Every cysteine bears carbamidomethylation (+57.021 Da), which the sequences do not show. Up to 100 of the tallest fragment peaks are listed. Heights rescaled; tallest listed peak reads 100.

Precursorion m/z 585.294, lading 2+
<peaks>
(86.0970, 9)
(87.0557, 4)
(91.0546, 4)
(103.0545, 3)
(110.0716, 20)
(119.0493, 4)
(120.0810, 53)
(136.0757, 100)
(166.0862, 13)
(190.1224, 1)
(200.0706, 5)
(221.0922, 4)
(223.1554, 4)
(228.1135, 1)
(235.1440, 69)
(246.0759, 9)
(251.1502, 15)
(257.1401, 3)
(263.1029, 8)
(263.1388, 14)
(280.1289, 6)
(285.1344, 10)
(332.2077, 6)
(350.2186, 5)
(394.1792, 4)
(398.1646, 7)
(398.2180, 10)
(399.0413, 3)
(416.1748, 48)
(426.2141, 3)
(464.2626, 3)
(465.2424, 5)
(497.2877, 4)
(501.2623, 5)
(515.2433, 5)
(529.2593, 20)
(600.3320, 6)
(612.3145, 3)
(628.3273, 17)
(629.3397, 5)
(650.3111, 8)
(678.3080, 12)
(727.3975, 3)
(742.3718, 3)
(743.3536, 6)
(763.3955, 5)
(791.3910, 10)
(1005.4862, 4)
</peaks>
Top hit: YVMFHLVNF
Match probability: 99%
Close rivals: none close
Modifications: none
Monoisotopic mass: 1168.5739 Da
Bond coverage: 7 of 8
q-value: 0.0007
Measured neutral mass: 1168.573 Da
Peak identities:
imm(L/I)	86.0970
imm(N)	87.0557
imm(H)	110.0716
imm(F)	120.0810
imm(Y)	136.0757
y1	166.0862
internal-HL-CO	223.1554
a2	235.1440
internal-HL	251.1502
internal-FH-CO	257.1401
y2-NH3	263.1029
b2	263.1388
y2	280.1289
internal-FH	285.1344
internal-HLV	350.2186
b3	394.1792
internal-FHL	398.2180
internal-MFH	416.1748
internal-HLVN	464.2626
internal-FHLV	497.2877
internal-VMFH	515.2433
internal-MFHL	529.2593
y5-NH3	612.3145
y5	629.3397
a5	650.3111
b5	678.3080
a6	763.3955
b6	791.3910

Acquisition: The sample material stems from Rattus norvegicus. The sample: method: nanoLC-MS/MS, data-dependent acquisition, label-free. Proteolysis was carried out with trypsin.